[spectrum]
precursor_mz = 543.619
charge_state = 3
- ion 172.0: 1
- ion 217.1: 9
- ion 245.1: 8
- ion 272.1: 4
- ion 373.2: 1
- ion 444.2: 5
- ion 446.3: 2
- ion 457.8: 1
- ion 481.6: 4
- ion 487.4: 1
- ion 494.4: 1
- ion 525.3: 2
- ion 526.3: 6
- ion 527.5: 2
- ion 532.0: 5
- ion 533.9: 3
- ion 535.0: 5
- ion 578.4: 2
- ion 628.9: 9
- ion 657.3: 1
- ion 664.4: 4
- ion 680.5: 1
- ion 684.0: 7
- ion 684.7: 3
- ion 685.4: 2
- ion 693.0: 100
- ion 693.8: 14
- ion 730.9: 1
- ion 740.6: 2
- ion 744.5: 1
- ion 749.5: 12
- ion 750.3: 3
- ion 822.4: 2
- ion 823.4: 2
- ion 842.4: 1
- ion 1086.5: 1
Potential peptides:
1. MLGATKPADSNPGTIR	0.99
Elemental formula: C68H117N21O23S | Matched intensity: 74% | Bond coverage: 6 of 15 | Neutral mass: 1627.835 Da | Residues whose order the peaks leave open: T5-N11, G13-R16
Matched peaks: 217.1 a2+, 245.1 b2+, 272.1 y5++, 446.3 y4+, 525.3 y5-H2O+, 526.3 y5-NH3+, 527.5 y5-NH3+ iso1, 535.0 b11-H2O++, 628.9 y12++, 664.4 y13++, 684.0 y14-H2O++, 693.0 y14++, 749.5 y15++

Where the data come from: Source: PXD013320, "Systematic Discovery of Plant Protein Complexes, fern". In terms of species, the sample is from Ceratopteris richardii. Sample conditions: run type: fraction series; material: frond extract; extract: native extract, size exclusion chromatography. Cleaved with trypsin. The peptides were measured on Orbitrap Fusion. Expect fragment mass errors of up to 0.5 m/z.